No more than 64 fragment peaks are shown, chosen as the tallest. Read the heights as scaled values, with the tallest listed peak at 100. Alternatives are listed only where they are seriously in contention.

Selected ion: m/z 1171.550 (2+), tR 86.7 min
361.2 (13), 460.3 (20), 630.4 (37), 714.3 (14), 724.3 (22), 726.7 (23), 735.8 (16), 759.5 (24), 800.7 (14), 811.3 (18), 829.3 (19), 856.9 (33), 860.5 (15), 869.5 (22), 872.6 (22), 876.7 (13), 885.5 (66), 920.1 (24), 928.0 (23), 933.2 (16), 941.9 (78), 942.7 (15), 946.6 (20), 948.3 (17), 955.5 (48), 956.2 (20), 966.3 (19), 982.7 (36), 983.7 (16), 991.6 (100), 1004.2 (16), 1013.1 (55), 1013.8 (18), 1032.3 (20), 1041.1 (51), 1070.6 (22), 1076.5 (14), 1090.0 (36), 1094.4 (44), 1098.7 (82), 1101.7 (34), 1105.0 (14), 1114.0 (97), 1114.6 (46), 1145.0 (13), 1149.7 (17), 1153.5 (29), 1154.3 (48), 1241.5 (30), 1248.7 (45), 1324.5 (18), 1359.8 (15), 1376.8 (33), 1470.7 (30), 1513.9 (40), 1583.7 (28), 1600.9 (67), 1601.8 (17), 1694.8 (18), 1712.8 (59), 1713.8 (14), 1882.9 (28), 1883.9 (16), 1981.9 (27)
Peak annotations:
mz,ion
361.2,y(3) +VDK
460.3,y(4) +V
630.4,y(6) +GL
759.5,y(7) +E
872.6,y(8) +I
1101.7,y(10) +TQ
1248.7,y(11) +F
1376.8,y(12) +Q
1513.9,y(13) +H
1600.9,y(14) +S
869.5,y(15)²⁺ +H
920.1,y(16)²⁺ +T
955.5,y(17)²⁺ +A
1013.1,y(18)²⁺ +D
1070.6,y(19)²⁺ +D
1114.0,y(20)²⁺ +S
829.3,b(8)
966.3,b(9) +H
1094.4,b(10) +Q
1241.5,b(11) +F
1470.7,b(13) +TQ
735.8,b(13)²⁺
1583.7,b(14) +I
1712.8,b(15) +E
856.9,b(15)²⁺
885.5,b(16)²⁺ +G
1882.9,b(17) +L
941.9,b(17)²⁺
1981.9,b(18) +V
991.6,b(18)²⁺
1041.1,b(19)²⁺ +V
1098.7,b(20)²⁺ +D
1359.8,y(12)-NH3
860.5,y(15)-H2O²⁺
946.6,y(17)-H2O²⁺
1004.2,y(18)-H2O²⁺
724.3,b(7)-H2O
811.3,b(8)-H2O
948.3,b(9)-H2O
1076.5,b(10)-H2O
1324.5,b(12)-H2O
1694.8,b(15)-H2O
714.3,a(7)
1601.8,y(14)+i
1713.8,b(15)+i
1883.9,b(17)+i
Likeliest peptide: DSDDATHSHQFTQIEGLVVDK - secure, 99%
Calculated mass: 2341.0822 Da; Share of listed intensity explained: 79%; Taxon: Staphylococcus aureus

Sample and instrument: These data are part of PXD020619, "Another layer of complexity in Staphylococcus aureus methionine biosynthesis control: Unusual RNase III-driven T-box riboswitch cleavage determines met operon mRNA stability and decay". Sample from Staphylococcus aureus subsp. aureus str. Newman. Sample conditions: strain: Newman; material: cells; medium: chemically defined medium without methionine; treatment: methionine addition after methionine deprivation; dose: 10 mM methionine; time: 240 min after methionine addition; method: Orbitrap Elite, label-free. The protease here was trypsin. Fragmentation used: CID. Fragments were measured at unit resolution, so match them within 0.5 m/z.